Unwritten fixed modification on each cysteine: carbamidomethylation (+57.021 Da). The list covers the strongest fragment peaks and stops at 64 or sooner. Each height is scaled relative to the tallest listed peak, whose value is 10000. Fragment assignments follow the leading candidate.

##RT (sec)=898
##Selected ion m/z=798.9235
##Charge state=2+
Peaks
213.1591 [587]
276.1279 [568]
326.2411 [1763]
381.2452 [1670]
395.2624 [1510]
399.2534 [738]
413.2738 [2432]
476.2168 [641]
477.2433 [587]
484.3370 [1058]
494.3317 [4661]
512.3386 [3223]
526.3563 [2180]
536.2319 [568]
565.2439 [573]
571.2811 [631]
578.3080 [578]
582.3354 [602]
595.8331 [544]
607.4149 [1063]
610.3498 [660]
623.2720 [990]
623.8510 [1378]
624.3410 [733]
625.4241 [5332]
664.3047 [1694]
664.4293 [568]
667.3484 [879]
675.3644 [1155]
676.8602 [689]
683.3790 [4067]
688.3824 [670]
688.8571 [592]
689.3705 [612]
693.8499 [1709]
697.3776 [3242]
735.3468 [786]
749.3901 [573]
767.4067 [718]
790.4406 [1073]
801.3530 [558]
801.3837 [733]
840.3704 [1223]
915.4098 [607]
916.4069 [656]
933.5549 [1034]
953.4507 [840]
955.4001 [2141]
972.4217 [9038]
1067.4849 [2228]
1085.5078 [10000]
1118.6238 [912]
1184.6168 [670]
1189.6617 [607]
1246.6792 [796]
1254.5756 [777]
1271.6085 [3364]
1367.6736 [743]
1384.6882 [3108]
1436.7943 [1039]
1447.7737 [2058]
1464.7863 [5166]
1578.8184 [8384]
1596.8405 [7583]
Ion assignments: 213.1591 -> b2, 326.2411 -> b3, 395.2624 -> b4-H2O, 413.2738 -> b4, 494.3317 -> b5-H2O, 512.3386 -> b5, 607.4149 -> b6-H2O, 623.8510 -> b13^2+, 625.4241 -> b6, 664.3047 -> y7, 664.4293 -> b7-H2O, 688.3824 -> b14-H2O^2+, 688.8571 -> b14-NH3^2+, 697.3776 -> b14^2+, 749.3901 -> y15^2+, 801.3530 -> y8, 915.4098 -> y9, 916.4069 -> y9 iso1, 933.5549 -> b9, 955.4001 -> y10-NH3, 972.4217 -> y10, 1085.5078 -> y11, 1118.6238 -> b11, 1189.6617 -> b12, 1246.6792 -> b13, 1254.5756 -> y13-NH3, 1271.6085 -> y13, 1367.6736 -> y14-NH3, 1384.6882 -> y14, 1436.7943 -> a15, 1447.7737 -> b15-NH3, 1464.7863 -> b15, 1596.8405 -> prec
Possible identities:
1. VLLSVLGNHQGAGFAN - 0.99
Modifications: none | Monoisotopic mass: 1595.8420 Da | Mass error: -6.0 ppm | Bond coverage: 14 of 15 | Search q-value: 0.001 | Observed mass: 1595.832 Da | Order not fixed by the main ion series: Q10-G11

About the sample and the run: The protein sample was treated with trypsin for digestion. Fragmentation by CID; spectra measured on timsTOF Pro.